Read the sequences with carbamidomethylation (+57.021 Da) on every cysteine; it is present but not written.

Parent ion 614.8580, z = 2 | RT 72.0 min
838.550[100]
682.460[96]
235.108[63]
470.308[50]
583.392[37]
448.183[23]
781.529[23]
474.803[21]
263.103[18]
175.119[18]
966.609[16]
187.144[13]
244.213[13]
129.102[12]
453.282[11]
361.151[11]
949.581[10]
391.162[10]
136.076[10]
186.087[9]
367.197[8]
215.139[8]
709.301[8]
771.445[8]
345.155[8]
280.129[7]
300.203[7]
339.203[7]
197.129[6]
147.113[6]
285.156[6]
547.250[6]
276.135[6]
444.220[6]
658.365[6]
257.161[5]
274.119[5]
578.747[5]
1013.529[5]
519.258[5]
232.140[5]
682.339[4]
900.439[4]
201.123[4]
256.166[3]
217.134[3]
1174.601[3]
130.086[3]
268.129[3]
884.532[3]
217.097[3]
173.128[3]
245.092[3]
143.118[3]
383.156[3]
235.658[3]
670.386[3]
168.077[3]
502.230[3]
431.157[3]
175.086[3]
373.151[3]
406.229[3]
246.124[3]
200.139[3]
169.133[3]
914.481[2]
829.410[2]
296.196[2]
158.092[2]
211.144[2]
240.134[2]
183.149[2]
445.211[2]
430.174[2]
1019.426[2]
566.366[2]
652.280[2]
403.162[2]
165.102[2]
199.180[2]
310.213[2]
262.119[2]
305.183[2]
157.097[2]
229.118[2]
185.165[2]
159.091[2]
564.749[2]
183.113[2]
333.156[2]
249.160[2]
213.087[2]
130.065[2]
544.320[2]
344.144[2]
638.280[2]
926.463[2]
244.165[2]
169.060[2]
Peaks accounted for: 175.12 (y1) | 470.31 (y4) | 583.39 (y5) | 682.46 (y6) | 781.53 (y7) | 838.55 (y8) | 966.61 (y9) | 263.10 (b2) | 391.16 (b3) | 448.18 (b4) | 547.25 (b5) | 158.09 (y1-17) | 257.16 (y2-17) | 453.28 (y4-17) | 566.37 (y5-17) | 949.58 (y9-17) | 245.09 (b2-18) | 373.15 (b3-18) | 430.17 (b4-18) | 431.16 (b4-17) | 235.11 (a2) | 519.26 (a5) | 129.10 (int(GV-28)) | 157.10 (int(GV)) | 169.13 (int(PV-28)) | 183.15 (int(LP-28)) | 186.09 (int(QG)) | 197.13 (int(PV)) | 211.14 (int(LP)) | 256.17 (int(GVV)) | 276.14 (int(FQ)) | 285.16 (int(QGV)) | 296.20 (int(PVV)) | 310.21 (int(VLP)) | 333.16 (int(FQG))
Proposed sequence: DFQGVVLPVVR (0.99)
Elemental formula: C57H93N15O15; Monoisotopic mass: 1227.6976 Da; Precursor error: +3.2 ppm; Observed mass: 1227.701 Da; Residues whose order the peaks leave open: D1-F2, P8-V10

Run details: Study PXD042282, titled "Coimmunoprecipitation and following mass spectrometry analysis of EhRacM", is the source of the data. This one is from Entamoeba histolytica HM-1:IMSS. Sample conditions: strain: HM-1:IMSS; material: trophozoites; genotype: HA-EhRacM overexpression; treatment: DSP crosslinking; medium: BIS medium; extract: anti-HA co-immunoprecipitation eluate. Proteolytic enzyme: trypsin. Data were collected on Orbitrap Fusion Lumos.